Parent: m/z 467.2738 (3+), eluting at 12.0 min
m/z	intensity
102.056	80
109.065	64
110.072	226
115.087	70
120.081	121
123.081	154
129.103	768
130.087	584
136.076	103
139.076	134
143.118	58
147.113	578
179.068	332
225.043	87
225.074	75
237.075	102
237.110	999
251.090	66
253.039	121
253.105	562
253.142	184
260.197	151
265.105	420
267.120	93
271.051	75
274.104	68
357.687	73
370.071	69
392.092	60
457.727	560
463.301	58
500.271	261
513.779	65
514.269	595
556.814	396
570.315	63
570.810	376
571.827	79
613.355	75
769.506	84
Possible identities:
- RSAQRDAELIIK (confidence 90%)
PTMs: none
Elemental formula: C59H106N20O19
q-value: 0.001
Protein: Putative Cell division protein DivIVA (NITMOv2_0633, A0A0K2G888)
Position in protein: 87-98
Order not shown by the fragments: R1-D6, A7-E8
Ions assigned: immonium E 102.056, y1-H2O 129.103, y1-NH3 130.087, y1 147.113, y2 260.197, b6++ 357.687, b8++ 457.727, b9++ 514.269, b10++ 570.810, y11-H2O++ 613.355

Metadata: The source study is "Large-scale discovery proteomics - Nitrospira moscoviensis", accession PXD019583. Organism: Nitrospira moscoviensis. The sample: strain: M-1; genome: NZ_CP011801.1; material: cells; medium: NOB mineral salts medium with nitrite; setting: membrane bioreactor, steady state; extract: membrane protein fraction (DDM solubilised). The proteins had been digested by trypsin. Mass spectrometer used: Q Exactive.